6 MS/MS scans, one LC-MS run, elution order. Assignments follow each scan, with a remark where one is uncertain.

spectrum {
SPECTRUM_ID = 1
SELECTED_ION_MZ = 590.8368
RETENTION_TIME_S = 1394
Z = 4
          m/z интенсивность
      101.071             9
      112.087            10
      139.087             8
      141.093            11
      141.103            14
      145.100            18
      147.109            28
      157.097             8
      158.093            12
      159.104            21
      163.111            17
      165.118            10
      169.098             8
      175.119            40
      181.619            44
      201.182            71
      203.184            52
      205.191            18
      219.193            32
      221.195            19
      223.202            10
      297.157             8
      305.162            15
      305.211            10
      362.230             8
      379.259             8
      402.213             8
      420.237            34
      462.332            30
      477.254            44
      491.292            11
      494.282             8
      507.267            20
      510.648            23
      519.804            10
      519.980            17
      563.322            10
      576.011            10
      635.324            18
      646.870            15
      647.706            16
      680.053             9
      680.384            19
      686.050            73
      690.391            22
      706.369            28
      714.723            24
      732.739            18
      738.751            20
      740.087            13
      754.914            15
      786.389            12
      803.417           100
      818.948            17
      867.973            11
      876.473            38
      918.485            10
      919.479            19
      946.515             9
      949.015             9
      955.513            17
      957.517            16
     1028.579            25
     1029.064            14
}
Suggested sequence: (+304.21)-DK(+304.21)E(+57.02)SK(+304.21)PAQGQFR, probability 0.50; or (+304.21)-D(+57.02)K(+304.21)ESK(+304.21)PAQGQFR, probability 0.20; or something unlisted, probability 0.30
The fragments leave the site open.
Measured neutral mass: 2359.318 Da
Identified fragments under the best match: 175.119 [y1], 507.267 [y4], 635.324 [y5], 706.369 [y6], 803.417 [y7], 402.213 [y7++], 754.914 [y10++], 647.706 [y11+++], 420.237 [b1], 519.804 [b3++], 563.322 [b4++], 519.980 [b5+++], 576.011 [b7+++], 680.384 [b10+++], 158.093 [y1-NH3], 305.162 [y2-NH3], 786.389 [y7-NH3], 297.157 [internal PAQ], 101.071 [imm. Q], 112.087 [imm. R-NH3], 305.211 [tag ion]

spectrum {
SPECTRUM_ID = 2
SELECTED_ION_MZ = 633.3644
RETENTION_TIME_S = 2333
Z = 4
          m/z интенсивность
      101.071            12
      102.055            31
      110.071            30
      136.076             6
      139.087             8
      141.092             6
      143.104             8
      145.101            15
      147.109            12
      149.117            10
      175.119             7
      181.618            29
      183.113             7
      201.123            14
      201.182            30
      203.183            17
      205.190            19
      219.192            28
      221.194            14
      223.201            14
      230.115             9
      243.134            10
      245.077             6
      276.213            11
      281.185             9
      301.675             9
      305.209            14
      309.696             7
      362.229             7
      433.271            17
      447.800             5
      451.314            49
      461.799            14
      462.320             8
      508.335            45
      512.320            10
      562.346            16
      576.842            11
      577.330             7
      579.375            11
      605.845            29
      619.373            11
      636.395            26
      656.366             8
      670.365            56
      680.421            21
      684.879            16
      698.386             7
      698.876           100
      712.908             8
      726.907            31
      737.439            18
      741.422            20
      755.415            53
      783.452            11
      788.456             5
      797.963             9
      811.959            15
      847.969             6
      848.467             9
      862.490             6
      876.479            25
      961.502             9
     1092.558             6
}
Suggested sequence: (+304.21)-QK(+304.21)TEDE(+57.02)LLEVTQK(+304.21), probability 0.25; or (+304.21)-QK(+304.21)TEDELLE(+57.02)VTQK(+304.21), probability 0.25; or (+304.21)-QK(+304.21)TE(+57.02)DELLEVTQK(+304.21), probability 0.15; or something unlisted, probability 0.35
The fragments leave the site open.
Measured neutral mass: 2529.428 Da
Identified fragments under the best match: 451.314 [y1], 579.375 [y2], 680.421 [y3], 433.271 [b1], 605.845 [b5++], 698.876 [b6++], 755.415 [b7++], 811.959 [b8++], 876.479 [b9++], 562.346 [y2-NH3], 101.071 [imm. Q], 102.055 [imm. E], 305.209 [tag ion]

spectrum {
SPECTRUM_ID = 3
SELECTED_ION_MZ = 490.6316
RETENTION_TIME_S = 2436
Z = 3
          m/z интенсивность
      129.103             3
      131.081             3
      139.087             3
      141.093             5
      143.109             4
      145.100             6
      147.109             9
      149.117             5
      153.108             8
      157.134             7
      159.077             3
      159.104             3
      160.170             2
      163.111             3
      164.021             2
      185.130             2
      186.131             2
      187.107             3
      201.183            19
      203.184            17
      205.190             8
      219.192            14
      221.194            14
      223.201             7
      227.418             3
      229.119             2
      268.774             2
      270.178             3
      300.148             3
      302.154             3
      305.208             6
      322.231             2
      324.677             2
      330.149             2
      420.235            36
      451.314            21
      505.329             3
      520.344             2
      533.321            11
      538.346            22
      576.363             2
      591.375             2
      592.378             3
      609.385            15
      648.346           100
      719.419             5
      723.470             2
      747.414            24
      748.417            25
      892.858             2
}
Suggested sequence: (+304.21)-DLDVLASK(+304.21) as its M+1 isotope, probability 0.99
PTMs: an iTRAQ 8-plex tag on the N-terminus and an iTRAQ 8-plex tag on K8 | Measured neutral mass: 1468.873 Da (M+1 peak)
Identified fragments: 451.314 [y1], 538.346 [y2], 609.385 [y3], 420.235 [b1], 533.321 [b2], 648.346 [b3], 747.414 [b4], 520.344 [y2-H2O], 591.375 [y3-H2O], 505.329 [a2], 719.419 [a4], 131.081 [internal AS-CO], 159.077 [internal AS], 229.119 [internal LD], 305.208 [tag ion], 592.378 [y3-H2O isotope], 748.417 [b4 isotope]

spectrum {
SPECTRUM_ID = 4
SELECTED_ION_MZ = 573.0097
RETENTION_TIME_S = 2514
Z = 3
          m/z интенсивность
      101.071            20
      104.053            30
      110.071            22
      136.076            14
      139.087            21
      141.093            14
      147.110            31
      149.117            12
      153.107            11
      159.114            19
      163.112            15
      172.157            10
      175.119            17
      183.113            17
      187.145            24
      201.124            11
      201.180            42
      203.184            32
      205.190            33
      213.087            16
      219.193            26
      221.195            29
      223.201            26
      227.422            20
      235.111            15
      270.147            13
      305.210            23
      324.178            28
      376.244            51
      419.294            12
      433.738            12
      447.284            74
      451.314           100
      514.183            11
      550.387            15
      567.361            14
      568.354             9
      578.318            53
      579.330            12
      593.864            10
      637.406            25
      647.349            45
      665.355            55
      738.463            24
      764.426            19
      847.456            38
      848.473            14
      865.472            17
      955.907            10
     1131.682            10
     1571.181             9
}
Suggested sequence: (+304.21)-AAMSVTLTSVK(+304.21) as its M+1 isotope, probability 0.99
PTMs: an iTRAQ 8-plex tag on the N-terminus and an iTRAQ 8-plex tag on K11 | Measured neutral mass: 1716.007 Da (M+1 peak)
Identified fragments: 451.314 [y1], 550.387 [y2], 637.406 [y3], 738.463 [y4], 376.244 [b1], 447.284 [b2], 578.318 [b3], 665.355 [b4], 764.426 [b5], 865.472 [b6], 647.349 [b4-H2O], 847.456 [b6-H2O], 419.294 [a2], 183.113 [internal VT-H2O], 201.124 [internal VT], 104.053 [imm. M], 305.210 [tag ion]

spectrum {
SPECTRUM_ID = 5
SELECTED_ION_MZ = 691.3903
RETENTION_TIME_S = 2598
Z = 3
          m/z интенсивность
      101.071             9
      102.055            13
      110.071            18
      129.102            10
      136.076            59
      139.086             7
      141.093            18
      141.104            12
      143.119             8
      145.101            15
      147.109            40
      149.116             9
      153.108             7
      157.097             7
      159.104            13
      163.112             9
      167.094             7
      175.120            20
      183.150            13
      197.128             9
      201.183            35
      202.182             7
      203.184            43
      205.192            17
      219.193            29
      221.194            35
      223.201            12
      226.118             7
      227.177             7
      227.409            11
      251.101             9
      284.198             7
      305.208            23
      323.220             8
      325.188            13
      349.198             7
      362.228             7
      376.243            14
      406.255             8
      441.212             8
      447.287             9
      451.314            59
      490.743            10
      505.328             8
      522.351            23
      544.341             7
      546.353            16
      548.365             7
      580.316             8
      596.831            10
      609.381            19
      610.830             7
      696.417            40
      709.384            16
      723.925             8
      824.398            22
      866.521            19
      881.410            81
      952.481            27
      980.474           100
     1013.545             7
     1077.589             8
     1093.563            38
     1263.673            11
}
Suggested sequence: (+304.21)-TSSEN(+0.98)GVLLGISSAK(+304.21), probability 0.98
PTMs: an iTRAQ 8-plex tag on the N-terminus, deamidation on N5 and an iTRAQ 8-plex tag on K15 | Measured neutral mass: 2071.149 Da
Identified fragments: 451.314 [y1], 522.351 [y2], 609.381 [y3], 696.417 [y4], 866.521 [y6], 406.255 [b1], 580.316 [b3], 824.398 [b5], 881.410 [b6], 980.474 [b7], 1093.563 [b8], 1263.673 [b10], 505.328 [y2-NH3], 952.481 [a7], 102.055 [imm. E], 305.208 [tag ion]

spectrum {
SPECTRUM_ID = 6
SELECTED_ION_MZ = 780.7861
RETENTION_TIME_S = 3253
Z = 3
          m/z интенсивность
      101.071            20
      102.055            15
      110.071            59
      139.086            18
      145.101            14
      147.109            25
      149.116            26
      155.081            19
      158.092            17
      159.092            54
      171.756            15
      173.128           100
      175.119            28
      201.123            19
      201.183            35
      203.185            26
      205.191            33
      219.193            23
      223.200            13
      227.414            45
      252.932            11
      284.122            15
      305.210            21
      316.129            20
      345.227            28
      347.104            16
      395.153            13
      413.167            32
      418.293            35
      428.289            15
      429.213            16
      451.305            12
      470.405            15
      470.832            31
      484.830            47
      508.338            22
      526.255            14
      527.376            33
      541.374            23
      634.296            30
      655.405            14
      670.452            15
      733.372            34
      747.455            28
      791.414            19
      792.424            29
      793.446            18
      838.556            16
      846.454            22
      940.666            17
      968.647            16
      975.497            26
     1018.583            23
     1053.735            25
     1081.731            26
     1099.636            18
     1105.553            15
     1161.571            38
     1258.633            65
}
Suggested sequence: (+304.21)-ILRPALLPGEEIVC(+57.02)EGLR as its M+1 isotope, probability 0.99
PTMs: an iTRAQ 8-plex tag on the N-terminus and carbamidomethylation on C14 | Protein match: SET binding factor 2 (SBF2, A0A452FAF6) | Residues: 873-890 | Measured neutral mass: 2339.336 Da (M+1 peak)
Identified fragments: 175.119 [y1], 345.227 [y3], 634.296 [y5], 733.372 [y6], 846.454 [y7], 975.497 [y8], 1161.571 [y10], 1258.633 [y11], 418.293 [b1], 428.289 [b5++], 968.647 [b6], 484.830 [b6++], 1081.731 [b7], 541.374 [b7++], 747.455 [b11++], 158.092 [y1-NH3], 670.452 [b3-NH3], 838.556 [b5-NH3], 940.666 [a6], 347.104 [internal C(+57.02)EG], 413.167 [internal PGEE], 526.255 [internal PGEEI], 102.055 [imm. E]

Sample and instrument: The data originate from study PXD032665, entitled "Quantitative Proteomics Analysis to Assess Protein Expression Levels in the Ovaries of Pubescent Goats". The sample material stems from Capra hircus. Recorded for this sample: strain: Anhui white goat; material: ovary; itraq mix: prepubertal and pubertal ovaries. The digest was prepared with trypsin. Measured on Q Exactive HF.